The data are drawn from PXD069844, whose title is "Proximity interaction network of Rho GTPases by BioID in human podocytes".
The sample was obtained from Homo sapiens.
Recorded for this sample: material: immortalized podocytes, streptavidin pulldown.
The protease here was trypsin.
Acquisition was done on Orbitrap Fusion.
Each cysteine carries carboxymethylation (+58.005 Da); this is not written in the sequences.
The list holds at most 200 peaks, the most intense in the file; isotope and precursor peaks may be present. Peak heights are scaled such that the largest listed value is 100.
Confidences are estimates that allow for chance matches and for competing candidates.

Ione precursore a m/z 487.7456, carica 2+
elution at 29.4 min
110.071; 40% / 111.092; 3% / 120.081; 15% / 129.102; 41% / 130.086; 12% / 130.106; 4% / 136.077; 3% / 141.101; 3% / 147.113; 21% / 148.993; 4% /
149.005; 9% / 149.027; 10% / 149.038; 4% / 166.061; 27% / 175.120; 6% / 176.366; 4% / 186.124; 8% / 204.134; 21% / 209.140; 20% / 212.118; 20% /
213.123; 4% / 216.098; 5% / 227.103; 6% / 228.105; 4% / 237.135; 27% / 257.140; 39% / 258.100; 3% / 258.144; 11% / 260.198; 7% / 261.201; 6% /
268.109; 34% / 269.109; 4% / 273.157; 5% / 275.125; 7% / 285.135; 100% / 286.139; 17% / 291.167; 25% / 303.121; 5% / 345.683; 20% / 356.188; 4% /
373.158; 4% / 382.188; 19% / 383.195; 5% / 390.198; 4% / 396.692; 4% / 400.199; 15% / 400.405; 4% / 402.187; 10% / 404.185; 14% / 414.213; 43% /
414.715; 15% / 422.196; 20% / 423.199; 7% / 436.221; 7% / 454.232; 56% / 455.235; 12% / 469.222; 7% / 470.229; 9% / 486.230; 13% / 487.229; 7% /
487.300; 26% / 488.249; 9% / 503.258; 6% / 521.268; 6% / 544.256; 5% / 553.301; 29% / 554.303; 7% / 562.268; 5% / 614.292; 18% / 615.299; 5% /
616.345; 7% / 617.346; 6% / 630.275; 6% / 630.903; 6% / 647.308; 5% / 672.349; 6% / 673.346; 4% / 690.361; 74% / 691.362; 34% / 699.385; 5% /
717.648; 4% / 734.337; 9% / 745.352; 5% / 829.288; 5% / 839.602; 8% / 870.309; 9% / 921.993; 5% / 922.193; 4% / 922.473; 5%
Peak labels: 147.113 (y1 +K), 204.134 (y2 +G), 291.167 (y3 +S), 454.232 (y4 +Y), 553.301 (y5 +V), 690.361 (y6 +H), 345.683 (y6^2+), 414.213 (y7^2+ +H), 285.135 (b2 +FH), 422.196 (b3 +H), 521.268 (b4 +V), 129.102 (y1-H2O), 130.086 (y1-NH3), 186.124 (y2-H2O), 273.157 (y3-H2O), 436.221 (y4-H2O), 672.349 (y6-H2O), 404.185 (b3-H2O), 503.258 (b4-H2O), 257.140 (a2), 209.140 (int. HV-CO), 237.135 (int. HV), 275.125 (int. HH), 400.199 (int. HVY), 487.229 (int. HVYS), 110.071 (Imm-H), 120.081 (Imm-F), 136.077 (Imm-Y), 130.106 (y1-H2O M+1), 258.144 (a2 M+1), 286.139 (b2 M+1), 414.715 (y7^2+ M+1), 423.199 (b3 M+1), 455.235 (y4 M+1), 554.303 (y5 M+1), 691.362 (y6 M+1)
Proposed peptide: FHHVYSGK
Reliability: confident, 99%
Mods: none
Molecular formula: C46H63N13O11
Monoisotopic mass: 973.4770 Da
Mass error: -0.4 ppm
Intensity explained: 66%
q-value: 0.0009
Measured neutral mass: 973.477 Da
Specificity: one end was not made by the enzyme
Order not fixed by the main ion series: none